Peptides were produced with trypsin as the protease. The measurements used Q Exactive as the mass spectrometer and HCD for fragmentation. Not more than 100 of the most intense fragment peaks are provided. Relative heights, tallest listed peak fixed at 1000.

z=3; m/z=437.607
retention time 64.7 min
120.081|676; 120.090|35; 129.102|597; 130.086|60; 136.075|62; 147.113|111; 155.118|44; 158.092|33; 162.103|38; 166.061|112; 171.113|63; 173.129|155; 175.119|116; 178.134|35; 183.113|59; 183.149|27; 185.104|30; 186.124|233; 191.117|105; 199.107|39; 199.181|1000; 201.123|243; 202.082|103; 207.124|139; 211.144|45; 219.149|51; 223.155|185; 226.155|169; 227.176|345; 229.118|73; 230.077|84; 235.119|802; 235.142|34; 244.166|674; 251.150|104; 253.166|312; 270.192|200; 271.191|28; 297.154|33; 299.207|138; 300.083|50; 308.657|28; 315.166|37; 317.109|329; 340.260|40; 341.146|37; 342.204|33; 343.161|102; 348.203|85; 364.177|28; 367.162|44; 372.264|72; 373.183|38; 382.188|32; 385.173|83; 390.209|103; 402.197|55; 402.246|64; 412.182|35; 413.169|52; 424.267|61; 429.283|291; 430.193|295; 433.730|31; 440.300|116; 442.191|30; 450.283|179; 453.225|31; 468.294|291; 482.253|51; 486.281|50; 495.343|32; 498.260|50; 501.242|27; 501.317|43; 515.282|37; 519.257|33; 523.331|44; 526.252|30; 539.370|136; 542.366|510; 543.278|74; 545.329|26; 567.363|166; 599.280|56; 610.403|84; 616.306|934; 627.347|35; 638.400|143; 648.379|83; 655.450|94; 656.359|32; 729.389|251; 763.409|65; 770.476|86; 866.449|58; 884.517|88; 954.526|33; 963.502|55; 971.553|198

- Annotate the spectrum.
  a2 199.181 | y2 244.166 | y1-H2O 129.102 | y5 542.366 | b2 227.176 | internal-SND 317.109 | internal-ISND 430.193 | y4 429.283 | y9 971.553 | y2-H2O 226.155 | internal-LGK 299.207 | y1 147.113 | internal-NDI 343.161 | y6 655.450 | y8 884.517 | y7 770.476 | y3 372.264 | y1-NH3 130.086 | y9^2+ 486.281 | b5-H2O 523.331 | b3 340.260 | internal-ISN 315.166 | internal-ISN-H2O 297.154 | y9-NH3 954.526 | internal-DIL 342.204 | b6 656.359

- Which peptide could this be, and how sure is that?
  1. LIISNDILGKPK, 99%

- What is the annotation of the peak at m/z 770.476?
  It is y7 at m/z 770.476: the last 7 residues (DILGKPK), charge 1+.

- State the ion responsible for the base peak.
  The signal at m/z 199.181 is annotated a2: the first 2 residues (LI), charge 1+, minus CO.

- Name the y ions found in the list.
  y1, y2, y3, y4, y5, y6, y7, y8 and y9.